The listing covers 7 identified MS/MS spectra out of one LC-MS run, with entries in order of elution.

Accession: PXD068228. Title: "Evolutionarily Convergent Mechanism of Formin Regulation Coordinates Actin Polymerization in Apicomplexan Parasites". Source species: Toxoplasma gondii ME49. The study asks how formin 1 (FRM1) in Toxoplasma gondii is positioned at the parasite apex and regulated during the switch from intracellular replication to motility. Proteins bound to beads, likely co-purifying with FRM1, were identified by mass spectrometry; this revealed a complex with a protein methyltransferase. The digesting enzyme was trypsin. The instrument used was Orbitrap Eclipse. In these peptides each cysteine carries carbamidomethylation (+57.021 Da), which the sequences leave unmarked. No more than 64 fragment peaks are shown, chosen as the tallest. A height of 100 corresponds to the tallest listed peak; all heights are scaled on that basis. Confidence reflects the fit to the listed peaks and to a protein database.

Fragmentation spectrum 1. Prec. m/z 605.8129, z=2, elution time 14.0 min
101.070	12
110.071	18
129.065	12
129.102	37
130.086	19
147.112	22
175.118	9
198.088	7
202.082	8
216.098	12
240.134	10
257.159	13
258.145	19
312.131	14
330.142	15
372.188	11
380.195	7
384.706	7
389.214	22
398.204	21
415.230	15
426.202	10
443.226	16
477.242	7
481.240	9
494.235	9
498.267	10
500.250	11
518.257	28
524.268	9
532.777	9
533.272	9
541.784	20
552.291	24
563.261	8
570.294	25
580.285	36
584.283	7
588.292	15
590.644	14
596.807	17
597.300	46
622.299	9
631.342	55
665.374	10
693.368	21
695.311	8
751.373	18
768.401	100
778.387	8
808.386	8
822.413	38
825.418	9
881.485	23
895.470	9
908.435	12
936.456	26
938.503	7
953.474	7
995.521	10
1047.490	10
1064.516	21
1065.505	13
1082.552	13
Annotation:
| m/z | ion |
|---|---|
| 147.112 | y1 +K |
| 389.214 | y3 +NQ |
| 518.257 | y4 +E |
| 631.342 | y5 +L |
| 768.401 | y6 +H |
| 384.706 | y6²⁺ |
| 881.485 | y7 +L |
| 995.521 | y8 +N |
| 498.267 | y8²⁺ |
| 1082.552 | y9 +S |
| 541.784 | y9²⁺ |
| 570.294 | y10²⁺ +G |
| 129.065 | b2 +AG |
| 216.098 | b3 +S |
| 330.142 | b4 +N |
| 443.226 | b5 +L |
| 580.285 | b6 +H |
| 693.368 | b7 +L |
| 822.413 | b8 +E |
| 936.456 | b9 +N |
| 1064.516 | b10 +Q |
| 129.102 | y1-H2O |
| 130.086 | y1-NH3 |
| 257.159 | y2-H2O |
| 258.145 | y2-NH3 |
| 372.188 | y3-NH3 |
| 500.250 | y4-H2O |
| 751.373 | y6-NH3 |
| 532.777 | y9-H2O²⁺ |
| 533.272 | y9-NH3²⁺ |
| 198.088 | b3-H2O |
| 312.131 | b4-H2O |
| 426.202 | b5-NH3 |
| 563.261 | b6-NH3 |
| 1047.490 | b10-NH3 |
| 101.070 | a2 |
| 415.230 | a5 |
| 552.291 | a6 |
| 665.374 | a7 |
| 596.807 | precursor-H2O²⁺ |
| 597.300 | precursor-NH3²⁺ |
| 202.082 | internal-SN |
| 380.195 | internal-HLE |
| 494.235 | internal-HLEN |
| 110.071 | imm(H) |
Best hit: AGSNLHLENQK
ID confidence: 99%
Calculated monoisotopic mass: 1209.6102 Da; Protein's organism: Toxoplasma gondii; Order not fixed by the main ion series: none

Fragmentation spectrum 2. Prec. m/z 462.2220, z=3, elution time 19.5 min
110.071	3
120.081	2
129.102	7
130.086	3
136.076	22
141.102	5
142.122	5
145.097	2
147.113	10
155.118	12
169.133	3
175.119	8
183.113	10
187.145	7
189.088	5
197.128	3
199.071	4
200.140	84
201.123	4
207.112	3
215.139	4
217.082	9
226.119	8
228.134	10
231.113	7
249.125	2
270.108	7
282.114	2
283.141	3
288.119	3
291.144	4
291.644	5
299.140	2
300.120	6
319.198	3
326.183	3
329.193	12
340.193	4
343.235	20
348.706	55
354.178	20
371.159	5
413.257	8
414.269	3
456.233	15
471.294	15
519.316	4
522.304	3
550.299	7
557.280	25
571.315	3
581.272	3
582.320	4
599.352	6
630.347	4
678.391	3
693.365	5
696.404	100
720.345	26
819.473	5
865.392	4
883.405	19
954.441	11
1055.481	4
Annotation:
| m/z | ion |
|---|---|
| 175.119 | y1 +R |
| 456.233 | y4 +GSH |
| 557.280 | y5 +T |
| 720.345 | y6 +Y |
| 883.405 | y7 +Y |
| 954.441 | y8 +A |
| 1055.481 | y9 +T |
| 215.139 | b2 +LT |
| 865.392 | y7-H2O |
| 197.128 | b2-H2O |
| 187.145 | a2 |
| 270.108 | internal-DTA-H2O |
| 288.119 | internal-DTA |
| 110.071 | imm(H) |
| 136.076 | imm(Y) |
Best hit: LTDTAYYTGSHR
ID confidence: 99%
Calculated monoisotopic mass: 1383.6419 Da; Protein's organism: Toxoplasma gondii; Order not fixed by the main ion series: L1-T2, G9-H11

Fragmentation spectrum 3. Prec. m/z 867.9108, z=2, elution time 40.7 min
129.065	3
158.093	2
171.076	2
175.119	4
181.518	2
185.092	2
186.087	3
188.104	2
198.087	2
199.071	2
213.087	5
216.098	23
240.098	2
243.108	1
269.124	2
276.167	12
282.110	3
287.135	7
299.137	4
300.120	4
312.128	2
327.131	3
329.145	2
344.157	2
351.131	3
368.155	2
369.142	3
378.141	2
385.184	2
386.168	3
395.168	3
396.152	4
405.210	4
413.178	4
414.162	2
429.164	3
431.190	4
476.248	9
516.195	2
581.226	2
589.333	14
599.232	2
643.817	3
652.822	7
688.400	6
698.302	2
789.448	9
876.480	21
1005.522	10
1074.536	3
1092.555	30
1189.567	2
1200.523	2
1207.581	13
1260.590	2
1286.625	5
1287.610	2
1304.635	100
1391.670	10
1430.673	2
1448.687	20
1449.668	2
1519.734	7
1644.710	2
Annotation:
| m/z | ion |
|---|---|
| 175.119 | y1 +R |
| 276.167 | y2 +T |
| 405.210 | y3 +E |
| 476.248 | y4 +A |
| 589.333 | y5 +L |
| 688.400 | y6 +V |
| 789.448 | y7 +T |
| 876.480 | y8 +S |
| 1005.522 | y9 +E |
| 1092.555 | y10 +S |
| 1207.581 | y11 +D |
| 1304.635 | y12 +P |
| 652.822 | y12²⁺ |
| 1391.670 | y13 +S |
| 1448.687 | y14 +G |
| 1519.734 | y15 +A |
| 216.098 | b2 +TN |
| 287.135 | b3 +A |
| 344.157 | b4 +G |
| 431.190 | b5 +S |
| 158.093 | y1-NH3 |
| 1074.536 | y10-H2O |
| 1189.567 | y11-H2O |
| 1286.625 | y12-H2O |
| 1287.610 | y12-NH3 |
| 643.817 | y12-H2O²⁺ |
| 1430.673 | y14-H2O |
| 198.087 | b2-H2O |
| 199.071 | b2-NH3 |
| 269.124 | b3-H2O |
| 327.131 | b4-NH3 |
| 413.178 | b5-H2O |
| 414.162 | b5-NH3 |
| 188.104 | a2 |
| 129.065 | internal-AG |
| 185.092 | internal-SP |
| 186.087 | internal-NA |
| 213.087 | internal-PD |
| 243.108 | internal-NAG |
| 282.110 | internal-SPD-H2O |
| 300.120 | internal-SPD |
| 429.164 | internal-PDSE |
| 516.195 | internal-PDSES |
Best hit: TNAGSPDSESTVLAETR
ID confidence: 99%
Calculated monoisotopic mass: 1733.8068 Da; Protein's organism: Toxoplasma gondii; Order not fixed by the main ion series: T1-N2

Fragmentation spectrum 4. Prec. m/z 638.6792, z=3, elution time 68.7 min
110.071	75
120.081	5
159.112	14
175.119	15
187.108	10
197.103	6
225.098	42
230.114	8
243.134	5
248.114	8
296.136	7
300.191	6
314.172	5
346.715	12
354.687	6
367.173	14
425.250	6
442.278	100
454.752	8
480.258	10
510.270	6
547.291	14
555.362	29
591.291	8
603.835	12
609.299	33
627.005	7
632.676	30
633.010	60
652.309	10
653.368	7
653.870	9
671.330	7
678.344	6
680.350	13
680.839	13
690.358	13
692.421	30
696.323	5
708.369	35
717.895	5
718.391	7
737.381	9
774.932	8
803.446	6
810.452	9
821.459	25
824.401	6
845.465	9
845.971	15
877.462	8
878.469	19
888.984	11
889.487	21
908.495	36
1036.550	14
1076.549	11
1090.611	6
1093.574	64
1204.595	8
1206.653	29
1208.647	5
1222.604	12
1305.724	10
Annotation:
| m/z | ion |
|---|---|
| 175.119 | y1 +R |
| 442.278 | y4 +PGL |
| 555.362 | y5 +L |
| 692.421 | y6 +H |
| 346.715 | y6²⁺ |
| 908.495 | y8 +SE |
| 454.752 | y8²⁺ |
| 1036.550 | y9 +Q |
| 1206.653 | y11 +LG |
| 603.835 | y11²⁺ |
| 1305.724 | y12 +V |
| 653.368 | y12²⁺ |
| 717.895 | y13²⁺ +E |
| 845.465 | y16²⁺ +AAL |
| 888.984 | y17²⁺ +S |
| 225.098 | b2 +HS |
| 296.136 | b3 +A |
| 367.173 | b4 +A |
| 480.258 | b5 +L |
| 609.299 | b6 +E |
| 708.369 | b7 +V |
| 354.687 | b7²⁺ |
| 821.459 | b8 +L |
| 878.469 | b9 +G |
| 1093.574 | b11 +QS |
| 547.291 | b11²⁺ |
| 1222.604 | b12 +E |
| 425.250 | y4-NH3 |
| 510.270 | y9-NH3²⁺ |
| 591.291 | b6-H2O |
| 690.358 | b7-H2O |
| 803.446 | b8-H2O |
| 1076.549 | b11-NH3 |
| 1204.595 | b12-H2O |
| 671.330 | b13-H2O²⁺ |
| 197.103 | a2 |
| 632.676 | precursor-H2O³⁺ |
| 633.010 | precursor-NH3³⁺ |
| 230.114 | internal-SAA |
| 243.134 | internal-LE |
| 314.172 | internal-ALE |
| 110.071 | imm(H) |
| 653.870 | y12²⁺+i |
| 718.391 | y13²⁺+i |
| 845.971 | y16²⁺+i |
| 889.487 | y17²⁺+i |
Best hit: HSAALEVLGQSEHLPGLR
ID confidence: 99%
Calculated monoisotopic mass: 1913.0119 Da; Protein's organism: Toxoplasma gondii; Order not fixed by the main ion series: P15-L17

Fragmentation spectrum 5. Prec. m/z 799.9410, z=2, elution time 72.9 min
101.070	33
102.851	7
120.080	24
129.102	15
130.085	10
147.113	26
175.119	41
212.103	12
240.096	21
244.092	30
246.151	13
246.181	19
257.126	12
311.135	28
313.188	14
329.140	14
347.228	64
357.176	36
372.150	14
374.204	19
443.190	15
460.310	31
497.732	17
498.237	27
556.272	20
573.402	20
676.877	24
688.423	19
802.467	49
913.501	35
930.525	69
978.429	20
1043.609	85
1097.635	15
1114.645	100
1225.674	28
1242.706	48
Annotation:
| m/z | ion |
|---|---|
| 147.113 | y1 +K |
| 246.181 | y2 +V |
| 347.228 | y3 +T |
| 460.310 | y4 +I |
| 573.402 | y5 +L |
| 688.423 | y6 +D |
| 802.467 | y7 +N |
| 930.525 | y8 +Q |
| 1043.609 | y9 +L |
| 1114.645 | y10 +A |
| 1242.706 | y11 +Q |
| 357.176 | b3 +LDQ |
| 556.272 | b5 +QA |
| 129.102 | y1-H2O |
| 130.085 | y1-NH3 |
| 913.501 | y8-NH3 |
| 1225.674 | y11-NH3 |
| 676.877 | y12-H2O²⁺ |
| 244.092 | internal-DQ |
| 257.126 | internal-QQ |
| 313.188 | internal-QAL |
| 372.150 | internal-DQQ |
| 443.190 | internal-DQQA |
| 101.070 | imm(Q) |
Best hit: LDQQALQNDLITVK
ID confidence: 99%
Calculated monoisotopic mass: 1597.8675 Da; Protein's organism: Toxoplasma gondii; Order not fixed by the main ion series: L1-Q3

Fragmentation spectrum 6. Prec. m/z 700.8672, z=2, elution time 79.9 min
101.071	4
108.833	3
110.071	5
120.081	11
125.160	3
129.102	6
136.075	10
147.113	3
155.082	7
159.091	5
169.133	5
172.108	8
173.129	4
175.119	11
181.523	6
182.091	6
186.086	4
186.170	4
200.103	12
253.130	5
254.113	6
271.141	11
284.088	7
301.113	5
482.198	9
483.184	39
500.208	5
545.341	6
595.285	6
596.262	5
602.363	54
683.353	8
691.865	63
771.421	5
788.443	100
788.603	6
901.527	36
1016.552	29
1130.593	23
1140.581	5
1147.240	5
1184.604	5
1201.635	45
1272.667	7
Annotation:
| m/z | ion |
|---|---|
| 175.119 | y1 +R |
| 545.341 | y5 |
| 602.363 | y6 +G |
| 788.443 | y7 +W |
| 901.527 | y8 +I |
| 1016.552 | y9 +D |
| 1130.593 | y10 +N |
| 1201.635 | y11 +A |
| 1272.667 | y12 +A |
| 200.103 | b2 +QA |
| 271.141 | b3 +A |
| 500.208 | b5 +ND |
| 771.421 | y7-NH3 |
| 1184.604 | y11-NH3 |
| 182.091 | b2-H2O |
| 253.130 | b3-H2O |
| 254.113 | b3-NH3 |
| 482.198 | b5-H2O |
| 483.184 | b5-NH3 |
| 595.285 | b6-H2O |
| 101.071 | a1 |
| 172.108 | a2 |
| 691.865 | precursor-H2O²⁺ |
| 186.086 | internal-AN |
| 301.113 | internal-AND |
| 159.091 | imm(W) |
Best hit: QAANDIWGGLSIR
ID confidence: 99%
Calculated monoisotopic mass: 1399.7208 Da; Protein's organism: Toxoplasma gondii; Order not fixed by the main ion series: G9-I12

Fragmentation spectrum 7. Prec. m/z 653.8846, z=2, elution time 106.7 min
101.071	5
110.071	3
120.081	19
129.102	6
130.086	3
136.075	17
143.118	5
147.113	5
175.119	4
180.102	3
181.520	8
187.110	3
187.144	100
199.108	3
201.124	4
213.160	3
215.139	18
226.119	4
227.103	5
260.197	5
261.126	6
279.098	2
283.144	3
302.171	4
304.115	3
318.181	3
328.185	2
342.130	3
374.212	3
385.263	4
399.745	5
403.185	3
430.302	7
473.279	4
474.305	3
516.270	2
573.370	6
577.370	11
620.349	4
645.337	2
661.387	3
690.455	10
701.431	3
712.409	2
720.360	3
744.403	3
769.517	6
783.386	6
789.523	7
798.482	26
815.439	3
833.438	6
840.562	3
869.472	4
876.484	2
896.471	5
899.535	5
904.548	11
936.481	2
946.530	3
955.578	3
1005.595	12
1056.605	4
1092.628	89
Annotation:
| m/z | ion |
|---|---|
| 147.113 | y1 +K |
| 260.197 | y2 +L |
| 430.302 | y4 +GL |
| 577.370 | y5 +F |
| 690.455 | y6 +L |
| 789.523 | y7 +V |
| 904.548 | y8 +D |
| 1005.595 | y9 +T |
| 1092.628 | y10 +S |
| 215.139 | b2 +TI |
| 302.171 | b3 +S |
| 129.102 | y1-H2O |
| 130.086 | y1-NH3 |
| 187.144 | a2 |
| 201.124 | internal-IS |
| 213.160 | internal-VL |
| 304.115 | internal-STD |
| 318.181 | internal-LFG |
| 328.185 | internal-DVL |
| 403.185 | internal-STDV |
| 120.081 | imm(F) |
Best hit: TISTDVLFGLLK
ID confidence: 99%
Calculated monoisotopic mass: 1305.7544 Da; Protein's organism: Toxoplasma gondii; Order not fixed by the main ion series: T1-I2, G9-L10